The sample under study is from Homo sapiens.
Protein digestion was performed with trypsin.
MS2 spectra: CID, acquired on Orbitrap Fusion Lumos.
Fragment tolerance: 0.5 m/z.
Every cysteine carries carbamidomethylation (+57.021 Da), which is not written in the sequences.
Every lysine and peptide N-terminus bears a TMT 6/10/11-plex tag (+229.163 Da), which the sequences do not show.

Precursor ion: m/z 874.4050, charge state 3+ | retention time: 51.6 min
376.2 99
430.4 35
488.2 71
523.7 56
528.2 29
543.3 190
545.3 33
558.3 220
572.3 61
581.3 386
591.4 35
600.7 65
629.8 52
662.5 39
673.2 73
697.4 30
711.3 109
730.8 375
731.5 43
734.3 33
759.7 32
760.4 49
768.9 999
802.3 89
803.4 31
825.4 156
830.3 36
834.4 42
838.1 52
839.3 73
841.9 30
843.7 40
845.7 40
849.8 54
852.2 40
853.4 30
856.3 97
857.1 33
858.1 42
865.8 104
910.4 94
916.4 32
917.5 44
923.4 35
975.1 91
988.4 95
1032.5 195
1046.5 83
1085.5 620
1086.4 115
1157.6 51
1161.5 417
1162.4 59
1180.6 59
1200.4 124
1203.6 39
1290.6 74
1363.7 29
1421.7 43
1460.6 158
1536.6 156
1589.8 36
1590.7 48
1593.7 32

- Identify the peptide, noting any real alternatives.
  1) PHGPELDADPYDPGEEDPAQSR, 0.99

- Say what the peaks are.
  b12²⁺ 768.9; y10 1085.5; b9 1161.5; b9²⁺ 581.3; y13²⁺ 730.8; y5 558.3; b17²⁺ 1032.5; y10²⁺ 543.3; y13 1460.6; b12 1536.6; y11 1200.4; y10 M+1 1086.4; b11²⁺ 711.3; y9 988.4; b15²⁺ 910.4; b16²⁺ 975.1; y7 802.3; b8 1046.5; b7²⁺ 488.2; y11²⁺ 600.7; b9 M+1 1162.4; b20²⁺ 1180.6; b8²⁺ 523.7; b10²⁺ 629.8; b11 1421.7; y7 M+1 803.4; y12 1363.7

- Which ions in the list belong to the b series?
  b7, b8, b9, b10, b11, b12, b15, b16, b17 and b20.

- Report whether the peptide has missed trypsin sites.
  The peptide contains none.